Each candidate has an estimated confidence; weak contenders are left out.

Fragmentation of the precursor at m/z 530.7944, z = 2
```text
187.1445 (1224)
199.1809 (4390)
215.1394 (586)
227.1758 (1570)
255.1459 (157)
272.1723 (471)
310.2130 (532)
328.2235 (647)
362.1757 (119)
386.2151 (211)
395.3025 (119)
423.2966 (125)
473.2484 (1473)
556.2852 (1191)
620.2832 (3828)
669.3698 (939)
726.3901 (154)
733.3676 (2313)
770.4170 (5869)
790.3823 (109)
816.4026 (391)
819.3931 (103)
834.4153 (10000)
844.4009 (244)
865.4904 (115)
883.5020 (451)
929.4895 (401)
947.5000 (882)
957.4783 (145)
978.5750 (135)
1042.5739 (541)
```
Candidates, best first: {"IITIM(+15.99)SNPR": 0.99}
Elemental formula: C45H81N13O14S
Monoisotopic mass: 1059.5747 Da
Backbone bonds with an ion: 7 of 8
Protein: Small ribosomal subunit protein uS13 (LOC113493481, A0A2H4WW82)
Organism: Trichoplusia ni
Annotation: 834.4153 [y7], 770.4170 [y7-CH4SO], 199.1809 [a2], 620.2832 [y5], 733.3676 [y6], 227.1758 [b2], 473.2484 [y4], 187.1445 [int IT-CO], 556.2852 [y5-CH4SO], 669.3698 [y6-CH4SO], 947.5000 [y8], 328.2235 [b3], 215.1394 [int IT], 310.2130 [b3-H2O], 272.1723 [y2], 883.5020 [y8-CH4SO], 929.4895 [y8-H2O], 816.4026 [y7-H2O], 386.2151 [y3], 255.1459 [y2-NH3], 423.2966 [b4-H2O], 362.1757 [int TIM(+15.99)]

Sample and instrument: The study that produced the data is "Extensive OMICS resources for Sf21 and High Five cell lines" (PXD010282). Species in the dataset: Spodoptera frugiperda and Trichoplusia ni. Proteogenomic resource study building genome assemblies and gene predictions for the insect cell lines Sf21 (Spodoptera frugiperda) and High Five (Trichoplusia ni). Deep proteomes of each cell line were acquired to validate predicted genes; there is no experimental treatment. Recorded for this sample: strain: High Five; material: cells; extract: tryptic peptides, high pH reversed-phase prefractionated; method: MaxQuant Andromeda peak list, HCD FTMS. Digested with trypsin. Where isotope peaks gave a fragment's charge, it was converted to its singly charged m/z.